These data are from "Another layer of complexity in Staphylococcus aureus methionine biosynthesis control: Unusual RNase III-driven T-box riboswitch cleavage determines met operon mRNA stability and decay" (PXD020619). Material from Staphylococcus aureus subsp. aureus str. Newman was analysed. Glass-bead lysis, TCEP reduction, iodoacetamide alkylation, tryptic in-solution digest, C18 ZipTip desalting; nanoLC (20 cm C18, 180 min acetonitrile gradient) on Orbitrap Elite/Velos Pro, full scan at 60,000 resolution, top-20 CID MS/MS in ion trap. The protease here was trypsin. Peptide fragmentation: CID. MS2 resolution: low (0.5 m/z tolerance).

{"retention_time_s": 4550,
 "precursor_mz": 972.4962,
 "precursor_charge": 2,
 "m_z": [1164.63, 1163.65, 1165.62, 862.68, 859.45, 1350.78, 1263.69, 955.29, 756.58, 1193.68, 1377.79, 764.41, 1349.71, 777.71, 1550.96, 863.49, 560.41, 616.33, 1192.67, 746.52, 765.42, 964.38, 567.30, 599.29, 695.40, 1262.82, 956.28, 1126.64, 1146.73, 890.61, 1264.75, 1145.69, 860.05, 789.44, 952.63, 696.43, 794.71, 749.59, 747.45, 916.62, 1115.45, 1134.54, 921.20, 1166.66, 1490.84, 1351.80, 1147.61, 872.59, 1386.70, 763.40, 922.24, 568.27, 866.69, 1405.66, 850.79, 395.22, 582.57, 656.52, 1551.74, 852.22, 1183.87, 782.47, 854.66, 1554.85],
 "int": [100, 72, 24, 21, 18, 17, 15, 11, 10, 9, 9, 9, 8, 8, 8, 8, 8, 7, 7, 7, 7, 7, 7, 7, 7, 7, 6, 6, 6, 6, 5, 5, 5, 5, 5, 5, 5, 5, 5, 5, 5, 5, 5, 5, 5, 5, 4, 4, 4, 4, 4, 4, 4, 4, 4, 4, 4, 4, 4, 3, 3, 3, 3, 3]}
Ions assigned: 395.22 (y3 +TFK), 695.40 (y6 +KGD), 952.63 (y9 +SAV), 1163.65 (y11 +PN), 1262.82 (y12 +V), 1349.71 (y13 +S), 1377.79 (b13), 1145.69 (y11-H2O), 763.40 (b7-H2O), 764.41 (b7-NH3)
Peptide matches: {"LNYGFSVPNSAVKGDTFK": "high"}
Precursor mass error: -0.5 ppm
Bond coverage: 7 of 17
Protein's organism: Staphylococcus aureus
Precursor neutral mass: 1942.978 Da